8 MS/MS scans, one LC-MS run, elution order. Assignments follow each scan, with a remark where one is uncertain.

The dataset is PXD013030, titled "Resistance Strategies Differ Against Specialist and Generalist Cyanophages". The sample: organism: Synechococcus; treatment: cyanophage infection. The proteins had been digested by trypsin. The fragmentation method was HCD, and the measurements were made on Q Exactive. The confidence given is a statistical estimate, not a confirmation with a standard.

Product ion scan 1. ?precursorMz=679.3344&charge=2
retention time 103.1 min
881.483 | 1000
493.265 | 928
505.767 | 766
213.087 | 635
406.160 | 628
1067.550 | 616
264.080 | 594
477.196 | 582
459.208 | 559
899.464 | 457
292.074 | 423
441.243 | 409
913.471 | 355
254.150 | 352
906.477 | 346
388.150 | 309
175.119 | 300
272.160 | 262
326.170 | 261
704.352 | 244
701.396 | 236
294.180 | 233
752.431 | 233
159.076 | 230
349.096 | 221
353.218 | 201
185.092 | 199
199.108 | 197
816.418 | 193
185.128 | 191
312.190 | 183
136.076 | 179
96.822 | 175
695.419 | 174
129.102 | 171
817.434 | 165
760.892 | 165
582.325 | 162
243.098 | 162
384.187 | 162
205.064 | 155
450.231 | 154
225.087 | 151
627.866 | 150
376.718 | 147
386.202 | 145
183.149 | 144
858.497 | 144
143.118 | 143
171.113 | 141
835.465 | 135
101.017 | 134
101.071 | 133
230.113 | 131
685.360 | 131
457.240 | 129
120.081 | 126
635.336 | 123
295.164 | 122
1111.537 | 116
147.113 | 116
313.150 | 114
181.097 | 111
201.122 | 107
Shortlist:
- KAE[Carbamidomethyl]PVLGM[Oxidation]PDLD	30%
- K[Carbamidomethyl]AEPVLGM[Oxidation]PDLD	5%
Positional isomers that this scan does not fully resolve.
Fragment ions (first sequence):
881.483 | 1000 [none]
493.265 | 928 [none]
505.767 | 766 [none]
213.087 | 635 [none]
406.160 | 628 [none]
1067.550 | 616 [none]
264.080 | 594 [none]
477.196 | 582 [none]
459.208 | 559 [y4]
899.464 | 457 [b8]
292.074 | 423 [none]
441.243 | 409 [none]
913.471 | 355 [none]
254.150 | 352 [none]
906.477 | 346 [none]
388.150 | 309 [none]
175.119 | 300 [none]
272.160 | 262 [none]
326.170 | 261 [none]
704.352 | 244 [none]
701.396 | 236 [none]
294.180 | 233 [none]
752.431 | 233 [b7]
159.076 | 230 [none]
349.096 | 221 [none]
353.218 | 201 [none]
185.092 | 199 [none]
199.108 | 197 [none]
816.418 | 193 [none]
185.128 | 191 [none]
312.190 | 183 [none]
136.076 | 179 [none]
96.822 | 175 [none]
695.419 | 174 [none]
129.102 | 171 [none]
817.434 | 165 [none]
760.892 | 165 [none]
582.325 | 162 [b5]
243.098 | 162 [none]
384.187 | 162 [none]
205.064 | 155 [none]
450.231 | 154 [b8^2]
225.087 | 151 [none]
627.866 | 150 [none]
376.718 | 147 [b7^2]
386.202 | 145 [b3]
183.149 | 144 [none]
858.497 | 144 [none]
143.118 | 143 [none]
171.113 | 141 [none]
835.465 | 135 [b8-CH4SO]
101.017 | 134 [none]
101.071 | 133 [none]
230.113 | 131 [none]
685.360 | 131 [none]
457.240 | 129 [none]
120.081 | 126 [none]
635.336 | 123 [none]
295.164 | 122 [none]
1111.537 | 116 [b10]
147.113 | 116 [none]
313.150 | 114 [none]
181.097 | 111 [none]
201.122 | 107 [none]

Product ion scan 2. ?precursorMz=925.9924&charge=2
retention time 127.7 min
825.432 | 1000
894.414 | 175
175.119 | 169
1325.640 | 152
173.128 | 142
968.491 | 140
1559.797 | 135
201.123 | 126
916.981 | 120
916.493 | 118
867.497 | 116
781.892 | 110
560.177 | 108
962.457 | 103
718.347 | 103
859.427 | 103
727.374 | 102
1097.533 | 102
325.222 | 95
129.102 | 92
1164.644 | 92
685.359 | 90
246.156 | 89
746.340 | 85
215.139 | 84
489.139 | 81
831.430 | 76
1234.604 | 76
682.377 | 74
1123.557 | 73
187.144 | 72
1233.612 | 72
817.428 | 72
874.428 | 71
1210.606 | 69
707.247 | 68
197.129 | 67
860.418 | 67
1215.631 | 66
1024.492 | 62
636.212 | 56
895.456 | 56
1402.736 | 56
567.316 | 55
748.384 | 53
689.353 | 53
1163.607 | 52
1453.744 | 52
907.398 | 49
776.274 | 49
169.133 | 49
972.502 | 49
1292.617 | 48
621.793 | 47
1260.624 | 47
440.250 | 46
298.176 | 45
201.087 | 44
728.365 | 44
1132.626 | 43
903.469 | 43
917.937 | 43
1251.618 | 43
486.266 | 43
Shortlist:
- SIPVKDIEHLANTGEAR selected as M+1	99%
Formula: C79H132N24O27
Share of listed intensity explained: 51%
Cleavages seen: 11 of 16
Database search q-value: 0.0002
Fragment ions:
825.432 | 1000 [y15^2]
894.414 | 175 [none]
175.119 | 169 [y1]
1325.640 | 152 [y12]
173.128 | 142 [a2]
968.491 | 140 [y9]
1559.797 | 135 [none]
201.123 | 126 [b2]
916.981 | 120 [parent-NH3^2]
916.493 | 118 [parent-H2O^2]
867.497 | 116 [none]
781.892 | 110 [none]
560.177 | 108 [none]
962.457 | 103 [none]
718.347 | 103 [y7]
859.427 | 103 [none]
727.374 | 102 [y13^2]
1097.533 | 102 [y10]
325.222 | 95 [int. PVK]
129.102 | 92 [none]
1164.644 | 92 [none]
685.359 | 90 [none]
246.156 | 89 [y2]
746.340 | 85 [none]
215.139 | 84 [none]
489.139 | 81 [none]
831.430 | 76 [y8]
1234.604 | 76 [none]
682.377 | 74 [int. PVKDIE]
1123.557 | 73 [none]
187.144 | 72 [none]
1233.612 | 72 [none]
817.428 | 72 [none]
874.428 | 71 [none]
1210.606 | 69 [y11]
707.247 | 68 [none]
197.129 | 67 [int. PV]
860.418 | 67 [none]
1215.631 | 66 [none]
1024.492 | 62 [none]
636.212 | 56 [none]
895.456 | 56 [none]
1402.736 | 56 [none]
567.316 | 55 [none]
748.384 | 53 [none]
689.353 | 53 [none]
1163.607 | 52 [none]
1453.744 | 52 [y13]
907.398 | 49 [none]
776.274 | 49 [none]
169.133 | 49 [int. PV-CO]
972.502 | 49 [none]
1292.617 | 48 [none]
621.793 | 47 [none]
1260.624 | 47 [none]
440.250 | 46 [int. PVKD]
298.176 | 45 [b3]
201.087 | 44 [int. EA]
728.365 | 44 [none]
1132.626 | 43 [b10]
903.469 | 43 [none]
917.937 | 43 [none]
1251.618 | 43 [none]
486.266 | 43 [none]

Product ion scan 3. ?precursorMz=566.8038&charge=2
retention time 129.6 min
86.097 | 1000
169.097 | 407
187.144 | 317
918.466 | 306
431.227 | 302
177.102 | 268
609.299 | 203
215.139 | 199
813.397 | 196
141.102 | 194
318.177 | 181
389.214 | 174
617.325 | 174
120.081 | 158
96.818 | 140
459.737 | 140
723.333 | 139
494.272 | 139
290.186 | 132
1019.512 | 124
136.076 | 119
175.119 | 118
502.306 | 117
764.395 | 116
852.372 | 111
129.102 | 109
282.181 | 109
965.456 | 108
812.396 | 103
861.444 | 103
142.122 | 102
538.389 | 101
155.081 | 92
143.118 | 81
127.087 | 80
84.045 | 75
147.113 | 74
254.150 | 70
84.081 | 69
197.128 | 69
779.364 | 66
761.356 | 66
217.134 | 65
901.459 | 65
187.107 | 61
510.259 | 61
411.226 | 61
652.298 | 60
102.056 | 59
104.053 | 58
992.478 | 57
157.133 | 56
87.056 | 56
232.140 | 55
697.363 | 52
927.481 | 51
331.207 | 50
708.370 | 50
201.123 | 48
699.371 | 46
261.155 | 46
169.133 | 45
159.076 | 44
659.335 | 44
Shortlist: none found

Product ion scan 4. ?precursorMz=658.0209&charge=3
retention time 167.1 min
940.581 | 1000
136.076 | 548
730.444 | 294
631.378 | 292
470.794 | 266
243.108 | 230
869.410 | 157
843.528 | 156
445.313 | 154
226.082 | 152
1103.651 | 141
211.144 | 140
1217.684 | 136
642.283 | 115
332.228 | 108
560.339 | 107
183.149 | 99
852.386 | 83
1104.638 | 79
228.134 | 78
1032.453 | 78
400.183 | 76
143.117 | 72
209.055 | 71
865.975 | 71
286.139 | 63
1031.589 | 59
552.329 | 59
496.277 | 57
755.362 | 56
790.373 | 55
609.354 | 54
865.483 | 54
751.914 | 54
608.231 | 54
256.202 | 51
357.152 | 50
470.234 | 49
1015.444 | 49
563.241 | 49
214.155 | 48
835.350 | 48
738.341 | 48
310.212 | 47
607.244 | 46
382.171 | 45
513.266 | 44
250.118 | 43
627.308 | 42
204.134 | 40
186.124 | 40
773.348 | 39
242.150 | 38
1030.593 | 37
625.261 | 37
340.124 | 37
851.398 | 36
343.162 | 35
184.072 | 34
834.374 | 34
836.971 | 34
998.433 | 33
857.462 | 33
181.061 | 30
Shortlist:
- NQGGLGDINYPLVADLKK[Carbamidomethyl]	70%
Fragment ions:
940.581 | 1000 [y8]
136.076 | 548 [imm. Y]
730.444 | 294 [y6]
631.378 | 292 [y5]
470.794 | 266 [y8^2]
243.108 | 230 [b2]
869.410 | 157 [b9]
843.528 | 156 [y7]
445.313 | 154 [y3]
226.082 | 152 [b2-NH3]
1103.651 | 141 [y9]
211.144 | 140 [int. PL]
1217.684 | 136 [y10]
642.283 | 115 [b7]
332.228 | 108 [y2]
560.339 | 107 [y4]
183.149 | 99 [int. PL-CO]
852.386 | 83 [b9-NH3]
1104.638 | 79 [none]
228.134 | 78 [int. IN]
1032.453 | 78 [none]
400.183 | 76 [int. GDIN]
143.117 | 72 [none]
209.055 | 71 [none]
865.975 | 71 [none]
286.139 | 63 [int. LGD]
1031.589 | 59 [none]
552.329 | 59 [y9^2]
496.277 | 57 [int. PLVAD]
755.362 | 56 [b8]
790.373 | 55 [none]
609.354 | 54 [y10^2]
865.483 | 54 [y16^2]
751.914 | 54 [y13^2]
608.231 | 54 [none]
256.202 | 51 [none]
357.152 | 50 [b4]
470.234 | 49 [b5]
1015.444 | 49 [b10-NH3]
563.241 | 49 [none]
214.155 | 48 [none]
835.350 | 48 [none]
738.341 | 48 [b8-NH3]
310.212 | 47 [int. PLV]
607.244 | 46 [none]
382.171 | 45 [none]
513.266 | 44 [none]
250.118 | 43 [none]
627.308 | 42 [none]
204.134 | 40 [y1]
186.124 | 40 [y1-H2O]
773.348 | 39 [none]
242.150 | 38 [none]
1030.593 | 37 [none]
625.261 | 37 [b7-NH3]
340.124 | 37 [b4-NH3]
851.398 | 36 [b9-H2O]
343.162 | 35 [int. DIN]
184.072 | 34 [none]
834.374 | 34 [none]
836.971 | 34 [y15^2]
998.433 | 33 [none]
857.462 | 33 [none]
181.061 | 30 [none]

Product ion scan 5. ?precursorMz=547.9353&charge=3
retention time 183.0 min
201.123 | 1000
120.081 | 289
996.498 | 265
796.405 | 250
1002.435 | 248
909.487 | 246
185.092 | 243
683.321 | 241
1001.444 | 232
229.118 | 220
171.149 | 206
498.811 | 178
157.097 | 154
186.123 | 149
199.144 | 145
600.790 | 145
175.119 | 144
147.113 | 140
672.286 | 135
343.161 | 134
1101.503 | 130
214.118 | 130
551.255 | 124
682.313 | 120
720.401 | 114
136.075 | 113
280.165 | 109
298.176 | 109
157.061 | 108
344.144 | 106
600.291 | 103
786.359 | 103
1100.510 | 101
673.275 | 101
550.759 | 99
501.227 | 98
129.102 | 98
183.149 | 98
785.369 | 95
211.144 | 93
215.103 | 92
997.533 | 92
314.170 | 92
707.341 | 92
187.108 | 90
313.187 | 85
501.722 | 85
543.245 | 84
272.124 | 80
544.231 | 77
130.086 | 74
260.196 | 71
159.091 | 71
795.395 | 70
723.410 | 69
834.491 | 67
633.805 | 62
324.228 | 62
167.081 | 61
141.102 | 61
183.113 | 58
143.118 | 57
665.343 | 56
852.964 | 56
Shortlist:
- DLN[Deamidated]VVVSELEAC[Carbamidomethyl]HR	85%
Formula: C68H112N20O25S
Share of listed intensity explained: 34%
Cleavages seen: 9 of 13
Fragment ions:
201.123 | 1000 [a2]
120.081 | 289 [none]
996.498 | 265 [none]
796.405 | 250 [none]
1002.435 | 248 [none]
909.487 | 246 [none]
185.092 | 243 [none]
683.321 | 241 [none]
1001.444 | 232 [y8]
229.118 | 220 [b2]
171.149 | 206 [none]
498.811 | 178 [none]
157.097 | 154 [none]
186.123 | 149 [none]
199.144 | 145 [none]
600.790 | 145 [y10^2 iso1]
175.119 | 144 [y1]
147.113 | 140 [none]
672.286 | 135 [y5]
343.161 | 134 [none]
1101.503 | 130 [none]
214.118 | 130 [none]
551.255 | 124 [y9^2 iso1]
682.313 | 120 [none]
720.401 | 114 [none]
136.075 | 113 [none]
280.165 | 109 [none]
298.176 | 109 [none]
157.061 | 108 [none]
344.144 | 106 [b3]
600.291 | 103 [y10^2]
786.359 | 103 [none]
1100.510 | 101 [y9]
673.275 | 101 [none]
550.759 | 99 [y9^2]
501.227 | 98 [y8^2]
129.102 | 98 [none]
183.149 | 98 [none]
785.369 | 95 [y6]
211.144 | 93 [none]
215.103 | 92 [none]
997.533 | 92 [none]
314.170 | 92 [int. N[Deamidated]VV]
707.341 | 92 [y12^2]
187.108 | 90 [none]
313.187 | 85 [none]
501.722 | 85 [none]
543.245 | 84 [y4]
272.124 | 80 [y4^2]
544.231 | 77 [none]
130.086 | 74 [none]
260.196 | 71 [none]
159.091 | 71 [none]
795.395 | 70 [none]
723.410 | 69 [none]
834.491 | 67 [none]
633.805 | 62 [none]
324.228 | 62 [none]
167.081 | 61 [none]
141.102 | 61 [none]
183.113 | 58 [none]
143.118 | 57 [none]
665.343 | 56 [none]
852.964 | 56 [none]

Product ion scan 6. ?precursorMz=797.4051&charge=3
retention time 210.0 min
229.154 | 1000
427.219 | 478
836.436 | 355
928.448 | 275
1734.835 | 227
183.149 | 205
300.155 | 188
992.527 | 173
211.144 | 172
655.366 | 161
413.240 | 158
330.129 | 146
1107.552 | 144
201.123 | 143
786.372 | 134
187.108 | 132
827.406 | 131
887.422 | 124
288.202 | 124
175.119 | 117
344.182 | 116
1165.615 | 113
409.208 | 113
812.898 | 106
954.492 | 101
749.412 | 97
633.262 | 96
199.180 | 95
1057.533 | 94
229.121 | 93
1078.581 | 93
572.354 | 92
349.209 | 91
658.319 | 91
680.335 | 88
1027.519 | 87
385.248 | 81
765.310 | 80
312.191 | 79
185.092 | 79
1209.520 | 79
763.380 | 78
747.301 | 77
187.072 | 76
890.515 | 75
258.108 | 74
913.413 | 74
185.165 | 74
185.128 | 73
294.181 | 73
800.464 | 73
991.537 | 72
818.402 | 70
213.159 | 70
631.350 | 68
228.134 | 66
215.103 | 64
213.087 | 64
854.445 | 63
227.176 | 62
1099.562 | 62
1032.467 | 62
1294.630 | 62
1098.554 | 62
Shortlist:
- LADLIEQAVEHPDM[Oxidation]GVPLTDPI selected as M+1	75%
- LADLIEQAVEH[Oxidation]PDMGVPLTDPI selected as M+1	5%
- LADLIEQAVEHP[Oxidation]DMGVPLTDPI selected as M+1	5%
Positional isomers that this scan does not fully resolve.
Fragment ions (first sequence):
229.154 | 1000 [y2]
427.219 | 478 [y4-H2O]
836.436 | 355 [none]
928.448 | 275 [none]
1734.835 | 227 [b16]
183.149 | 205 [none]
300.155 | 188 [b3]
992.527 | 173 [none]
211.144 | 172 [y2-H2O]
655.366 | 161 [b6]
413.240 | 158 [b4]
330.129 | 146 [none]
1107.552 | 144 [none]
201.123 | 143 [none]
786.372 | 134 [none]
187.108 | 132 [none]
827.406 | 131 [none]
887.422 | 124 [none]
288.202 | 124 [none]
175.119 | 117 [none]
344.182 | 116 [y3]
1165.615 | 113 [none]
409.208 | 113 [none]
812.898 | 106 [none]
954.492 | 101 [none]
749.412 | 97 [none]
633.262 | 96 [none]
199.180 | 95 [none]
1057.533 | 94 [none]
229.121 | 93 [none]
1078.581 | 93 [none]
572.354 | 92 [none]
349.209 | 91 [none]
658.319 | 91 [none]
680.335 | 88 [none]
1027.519 | 87 [none]
385.248 | 81 [none]
765.310 | 80 [none]
312.191 | 79 [int. PLT]
185.092 | 79 [none]
1209.520 | 79 [none]
763.380 | 78 [none]
747.301 | 77 [none]
187.072 | 76 [none]
890.515 | 75 [none]
258.108 | 74 [none]
913.413 | 74 [none]
185.165 | 74 [none]
185.128 | 73 [b2]
294.181 | 73 [int. PLT-H2O]
800.464 | 73 [none]
991.537 | 72 [none]
818.402 | 70 [none]
213.159 | 70 [none]
631.350 | 68 [none]
228.134 | 66 [none]
215.103 | 64 [none]
213.087 | 64 [none]
854.445 | 63 [none]
227.176 | 62 [none]
1099.562 | 62 [none]
1032.467 | 62 [none]
1294.630 | 62 [none]
1098.554 | 62 [none]

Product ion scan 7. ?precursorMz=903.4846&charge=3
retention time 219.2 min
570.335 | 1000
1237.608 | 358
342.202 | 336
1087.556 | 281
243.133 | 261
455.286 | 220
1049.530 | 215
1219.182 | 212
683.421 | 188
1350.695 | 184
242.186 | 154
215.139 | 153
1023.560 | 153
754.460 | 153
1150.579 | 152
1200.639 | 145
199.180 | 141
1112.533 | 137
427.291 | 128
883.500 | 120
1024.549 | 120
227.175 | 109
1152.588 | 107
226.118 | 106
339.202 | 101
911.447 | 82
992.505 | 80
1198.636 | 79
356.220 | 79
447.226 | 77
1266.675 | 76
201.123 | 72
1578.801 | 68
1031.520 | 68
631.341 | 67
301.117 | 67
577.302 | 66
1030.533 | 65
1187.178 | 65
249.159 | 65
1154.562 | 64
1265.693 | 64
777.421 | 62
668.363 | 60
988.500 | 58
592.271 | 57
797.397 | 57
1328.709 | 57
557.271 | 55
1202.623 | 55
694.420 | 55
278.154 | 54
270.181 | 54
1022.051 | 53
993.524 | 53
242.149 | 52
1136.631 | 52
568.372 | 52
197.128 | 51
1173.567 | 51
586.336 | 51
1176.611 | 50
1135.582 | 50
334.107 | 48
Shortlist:
- EIIPQLTVEENLQLGM[Oxidation]EALPGGLAR selected as M+1	98%
Formula: C118H199N31O39S
Share of listed intensity explained: 41%
Cleavages seen: 13 of 24
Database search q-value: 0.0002
Fragment ions:
570.335 | 1000 [y6]
1237.608 | 358 [none]
342.202 | 336 [none]
1087.556 | 281 [y11]
243.133 | 261 [b2]
455.286 | 220 [none]
1049.530 | 215 [none]
1219.182 | 212 [none]
683.421 | 188 [y7]
1350.695 | 184 [none]
242.186 | 154 [none]
215.139 | 153 [a2]
1023.560 | 153 [b9]
754.460 | 153 [y8]
1150.579 | 152 [none]
1200.639 | 145 [y12]
199.180 | 141 [none]
1112.533 | 137 [none]
427.291 | 128 [none]
883.500 | 120 [y9]
1024.549 | 120 [none]
227.175 | 109 [none]
1152.588 | 107 [none]
226.118 | 106 [none]
339.202 | 101 [int. IPQ]
911.447 | 82 [none]
992.505 | 80 [none]
1198.636 | 79 [none]
356.220 | 79 [b3]
447.226 | 77 [none]
1266.675 | 76 [b11]
201.123 | 72 [none]
1578.801 | 68 [none]
1031.520 | 68 [none]
631.341 | 67 [none]
301.117 | 67 [none]
577.302 | 66 [none]
1030.533 | 65 [y10]
1187.178 | 65 [none]
249.159 | 65 [none]
1154.562 | 64 [none]
1265.693 | 64 [none]
777.421 | 62 [none]
668.363 | 60 [int. PQLTVE]
988.500 | 58 [none]
592.271 | 57 [none]
797.397 | 57 [none]
1328.709 | 57 [y13]
557.271 | 55 [none]
1202.623 | 55 [none]
694.420 | 55 [b6]
278.154 | 54 [none]
270.181 | 54 [none]
1022.051 | 53 [none]
993.524 | 53 [none]
242.149 | 52 [int. GLA]
1136.631 | 52 [none]
568.372 | 52 [none]
197.128 | 51 [none]
1173.567 | 51 [none]
586.336 | 51 [none]
1176.611 | 50 [y22^2]
1135.582 | 50 [b10-NH3]
334.107 | 48 [int. GM[Oxidation]E]

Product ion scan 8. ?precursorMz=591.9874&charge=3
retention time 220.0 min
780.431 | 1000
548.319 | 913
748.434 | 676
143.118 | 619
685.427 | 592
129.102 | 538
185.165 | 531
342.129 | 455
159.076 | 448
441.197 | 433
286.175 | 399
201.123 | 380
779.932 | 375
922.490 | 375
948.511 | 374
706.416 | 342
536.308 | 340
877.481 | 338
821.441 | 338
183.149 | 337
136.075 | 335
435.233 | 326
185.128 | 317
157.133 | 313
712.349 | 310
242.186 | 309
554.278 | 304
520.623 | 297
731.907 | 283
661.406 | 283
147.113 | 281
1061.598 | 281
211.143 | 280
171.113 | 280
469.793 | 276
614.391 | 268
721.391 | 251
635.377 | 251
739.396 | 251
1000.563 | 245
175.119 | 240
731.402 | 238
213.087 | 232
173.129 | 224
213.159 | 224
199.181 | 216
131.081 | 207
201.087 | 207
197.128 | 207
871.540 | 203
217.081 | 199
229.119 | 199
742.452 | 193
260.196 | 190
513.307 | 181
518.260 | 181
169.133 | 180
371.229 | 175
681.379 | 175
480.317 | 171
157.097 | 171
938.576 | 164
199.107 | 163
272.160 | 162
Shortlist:
- SALPDEVLAESLIRYP selected as M+1	99%
Formula: C80H129N19O26
Share of listed intensity explained: 31%
Cleavages seen: 9 of 15
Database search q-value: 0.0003
Fragment ions:
780.431 | 1000 [none]
548.319 | 913 [y4]
748.434 | 676 [y6]
143.118 | 619 [none]
685.427 | 592 [none]
129.102 | 538 [none]
185.165 | 531 [none]
342.129 | 455 [int. PDE]
159.076 | 448 [b2]
441.197 | 433 [int. PDEV]
286.175 | 399 [none]
201.123 | 380 [none]
779.932 | 375 [none]
922.490 | 375 [none]
948.511 | 374 [y8]
706.416 | 342 [none]
536.308 | 340 [none]
877.481 | 338 [y7]
821.441 | 338 [none]
183.149 | 337 [none]
136.075 | 335 [imm. Y]
435.233 | 326 [y3]
185.128 | 317 [none]
157.133 | 313 [none]
712.349 | 310 [b7]
242.186 | 309 [none]
554.278 | 304 [int. PDEVL]
520.623 | 297 [none]
731.907 | 283 [none]
661.406 | 283 [y5]
147.113 | 281 [none]
1061.598 | 281 [y9]
211.143 | 280 [none]
171.113 | 280 [none]
469.793 | 276 [none]
614.391 | 268 [none]
721.391 | 251 [none]
635.377 | 251 [none]
739.396 | 251 [b14-NH3^2]
1000.563 | 245 [none]
175.119 | 240 [none]
731.402 | 238 [y6-NH3]
213.087 | 232 [none]
173.129 | 224 [none]
213.159 | 224 [none]
199.181 | 216 [none]
131.081 | 207 [a2]
201.087 | 207 [none]
197.128 | 207 [none]
871.540 | 203 [none]
217.081 | 199 [none]
229.119 | 199 [none]
742.452 | 193 [none]
260.196 | 190 [none]
513.307 | 181 [none]
518.260 | 181 [none]
169.133 | 180 [none]
371.229 | 175 [none]
681.379 | 175 [none]
480.317 | 171 [none]
157.097 | 171 [none]
938.576 | 164 [none]
199.107 | 163 [none]
272.160 | 162 [b3]